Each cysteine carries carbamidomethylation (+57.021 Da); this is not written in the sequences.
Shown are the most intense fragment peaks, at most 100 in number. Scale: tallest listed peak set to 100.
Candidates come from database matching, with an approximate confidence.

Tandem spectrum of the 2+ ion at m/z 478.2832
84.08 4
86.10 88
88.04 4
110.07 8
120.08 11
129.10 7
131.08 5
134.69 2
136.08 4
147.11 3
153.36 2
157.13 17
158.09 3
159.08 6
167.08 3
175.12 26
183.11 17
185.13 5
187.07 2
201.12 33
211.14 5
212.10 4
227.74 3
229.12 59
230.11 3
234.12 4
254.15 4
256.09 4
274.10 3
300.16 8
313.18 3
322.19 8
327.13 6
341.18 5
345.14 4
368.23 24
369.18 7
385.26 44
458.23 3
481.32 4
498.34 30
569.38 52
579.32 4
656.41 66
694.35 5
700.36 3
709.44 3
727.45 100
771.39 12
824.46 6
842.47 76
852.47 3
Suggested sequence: LDASALPLR
Reliability: 99%
Elemental formula: C42H74N12O13
Monoisotopic mass: 954.5498 Da
Intensity explained: 85%
Protein match: Uncharacterized protein (TGME49_254300, S8FDG7)
Order not fixed by the main ion series: P7-L8
Marked peaks: 727.45 y7, 86.10 imm(L/I), 842.47 y8, 656.41 y6, 229.12 b2, 569.38 y5, 385.26 y3, 201.12 a2, 498.34 y4, 175.12 y1, 368.23 y3-NH3, 157.13 internal AL-CO, 300.16 b3, 369.18 b4-H2O, 159.08 internal AS, 824.46 y8-H2O, 211.14 internal LP, 131.08 internal AS-CO, 185.13 internal AL, 212.10 internal ASA-H2O, 256.09 internal DAS-H2O, 345.14 internal DASA, 88.04 imm(D), 274.10 internal DAS, 709.44 y7-H2O, 230.11 internal ASA, 158.09 y1-NH3, 458.23 b5, 187.07 internal DA

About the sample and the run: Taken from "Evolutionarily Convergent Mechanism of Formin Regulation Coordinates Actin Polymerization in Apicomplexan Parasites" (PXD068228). The biological source of the sample is Toxoplasma gondii ME49. Sample conditions: strain: ME49; extract: in-gel tryptic digest. The proteins had been digested by trypsin. These spectra were measured on Orbitrap Eclipse.